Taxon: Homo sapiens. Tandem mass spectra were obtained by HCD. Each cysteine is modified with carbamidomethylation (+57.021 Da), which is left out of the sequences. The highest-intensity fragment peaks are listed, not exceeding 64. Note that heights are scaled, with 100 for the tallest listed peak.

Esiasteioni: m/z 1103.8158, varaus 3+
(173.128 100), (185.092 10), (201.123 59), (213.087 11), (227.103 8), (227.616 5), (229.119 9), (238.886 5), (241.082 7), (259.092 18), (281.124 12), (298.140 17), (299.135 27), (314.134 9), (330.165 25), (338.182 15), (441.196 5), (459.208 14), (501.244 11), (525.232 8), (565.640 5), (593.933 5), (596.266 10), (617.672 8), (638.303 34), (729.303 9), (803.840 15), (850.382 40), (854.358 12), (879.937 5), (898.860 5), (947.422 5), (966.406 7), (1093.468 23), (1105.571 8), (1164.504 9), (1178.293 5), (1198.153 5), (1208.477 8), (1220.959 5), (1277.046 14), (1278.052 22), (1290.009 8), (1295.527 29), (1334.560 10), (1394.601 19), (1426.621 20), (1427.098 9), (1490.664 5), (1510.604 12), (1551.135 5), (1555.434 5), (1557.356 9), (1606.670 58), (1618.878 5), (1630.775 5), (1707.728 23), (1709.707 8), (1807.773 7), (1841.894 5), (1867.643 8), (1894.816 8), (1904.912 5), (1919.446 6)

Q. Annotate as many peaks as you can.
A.
m/z 173.128: a2
m/z 185.092: int(PS)
m/z 201.123: b2
m/z 213.087: int(PD)
m/z 227.103: int(EP)
m/z 229.119: int(VE)
m/z 241.082: int(EE-H2O)
m/z 259.092: int(EE)
m/z 281.124: int(PSN-H2O)
m/z 298.140: int(PEA)
m/z 299.135: int(PSN)
m/z 314.134: int(EPS)
m/z 330.165: b3
m/z 338.182: y2
m/z 441.196: b4-H2O
m/z 459.208: b4
m/z 501.244: y3
m/z 525.232: int(PSNPE)
m/z 596.266: int(PSNPEA)
m/z 638.303: y4
m/z 803.840: y13^2+
m/z 850.382: y6
m/z 854.358: y14^2+
m/z 947.422: y16^2+
m/z 966.406: b9-NH3
m/z 1093.468: y8
m/z 1277.046: y23^2+
m/z 1295.527: y10
m/z 1394.601: y11
m/z 1606.670: y13
m/z 1707.728: y14

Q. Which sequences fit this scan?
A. TVEEPSNPEASSSTSVTPDVSDNEPDHYRY - secure

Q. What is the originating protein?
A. Phosphatidylinositol 3,4,5-trisphosphate 3-phosphatase and dual-specificity protein phosphatase PTEN (PTEN, P60484), residues 350 to 379.

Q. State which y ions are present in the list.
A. y2, y3, y4, y6, y8, y10, y11, y13, y14, y16 and y23.

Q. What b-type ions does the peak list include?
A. b2, b3 and b4.